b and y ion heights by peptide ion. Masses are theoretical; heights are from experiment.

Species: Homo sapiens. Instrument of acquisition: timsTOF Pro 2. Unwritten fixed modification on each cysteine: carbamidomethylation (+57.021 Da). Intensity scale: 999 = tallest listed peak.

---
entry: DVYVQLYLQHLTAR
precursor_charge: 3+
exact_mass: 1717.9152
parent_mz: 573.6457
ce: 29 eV
peakList:
  215.103: 738  # b2
  347.204: 701  # y3
  378.166: 686  # b3
  460.288: 686  # y4
  501.280: 753  # y8 2+
  557.822: 663  # y9 2+
  597.347: 611  # y5
  621.851: 999  # y10 2+
  671.385: 865  # y11 2+
  725.405: 842  # y6
  752.917: 783  # y12 2+
  838.489: 671  # y7
  1001.553: 75  # y8
  1114.637: 522  # y9

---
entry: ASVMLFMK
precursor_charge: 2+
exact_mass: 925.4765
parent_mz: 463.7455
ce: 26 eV
peakList:
  278.153: 689  # y2
  425.222: 999  # y3
  538.306: 330  # y4
  669.346: 778  # y5
  768.415: 650  # y6
  855.447: 758  # y7

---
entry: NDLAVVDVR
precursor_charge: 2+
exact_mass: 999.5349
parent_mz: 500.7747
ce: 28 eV
peakList:
  274.187: 384  # y2
  343.161: 999  # b3
  414.198: 346  # b4
  488.283: 826  # y4
  587.351: 421  # y5
  658.388: 493  # y6
  771.472: 426  # y7

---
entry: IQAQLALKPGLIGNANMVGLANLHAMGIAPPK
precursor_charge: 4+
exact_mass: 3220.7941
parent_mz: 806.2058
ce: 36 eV
peakList:
  313.187: 702  # b3
  341.218: 668  # y3
  441.246: 155  # b4
  554.330: 709  # b5
  695.387: 925  # y14 2+
  713.401: 344  # y7
  744.921: 513  # y15 2+
  784.439: 999  # y8
  867.463: 540  # y17 2+
  921.497: 371  # y9
  988.514: 635  # y20 2+
  1178.635: 560  # y24 2+
  1219.662: 878  # y12
  1334.743: 223  # y27 2+
  1389.767: 479  # y14
  1489.825: 439  # b30 2+

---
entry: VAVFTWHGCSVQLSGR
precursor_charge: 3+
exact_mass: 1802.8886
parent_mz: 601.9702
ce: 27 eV
peakList:
  417.250: 504  # b4
  560.315: 537  # y5
  694.330: 999  # y12 2+
  767.865: 646  # y13 2+
  817.399: 730  # y14 2+
  852.917: 865  # y15 2+
  1145.520: 588  # b10

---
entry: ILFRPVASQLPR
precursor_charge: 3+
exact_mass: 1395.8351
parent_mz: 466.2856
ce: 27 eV
peakList:
  227.175: 558  # b2
  385.256: 204  # y3
  434.256: 306  # y8 2+
  585.841: 795  # y10 2+
  600.346: 197  # y5
  642.383: 999  # y11 2+
  671.383: 226  # y6
  726.466: 324  # b6
  770.452: 190  # y7
  867.505: 262  # y8

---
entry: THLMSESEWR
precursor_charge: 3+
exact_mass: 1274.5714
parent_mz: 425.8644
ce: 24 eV
peakList:
  352.198: 469  # b3
  361.198: 385  # y2
  490.241: 508  # y3
  577.273: 402  # y4
  786.345: 999  # b7
  793.348: 413  # y6

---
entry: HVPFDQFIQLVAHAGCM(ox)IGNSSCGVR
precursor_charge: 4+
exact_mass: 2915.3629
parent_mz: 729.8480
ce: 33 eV
peakList:
  237.135: 559  # b2
  418.688: 999  # y8 2+
  491.239: 400  # y4
  492.751: 737  # b8 2+
  556.780: 109  # b9 2+
  578.271: 698  # y5
  596.283: 346  # b5
  613.322: 549  # b10 2+
  665.304: 406  # y6
  724.341: 208  # b6
  779.346: 559  # y7
  796.840: 143  # y15 2+
  802.423: 702  # b14 2+
  836.368: 252  # y8
  846.374: 297  # y16 2+
  871.410: 509  # b7
  902.916: 54  # y17 2+
  949.452: 277  # y9
  966.945: 420  # y18 2+
  984.466: 400  # b17 2+
  984.494: 579  # b8
  1069.519: 445  # b19 2+
  1112.552: 213  # b9
  1225.636: 45  # b10
  1384.577: 45  # y13

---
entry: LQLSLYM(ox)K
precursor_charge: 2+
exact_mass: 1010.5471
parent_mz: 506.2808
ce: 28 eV
peakList:
  242.150: 919  # b2
  355.234: 999  # b3
  457.212: 536  # y3
  570.296: 861  # y4
  657.328: 840  # y5
  770.412: 500  # y6
  898.470: 275  # y7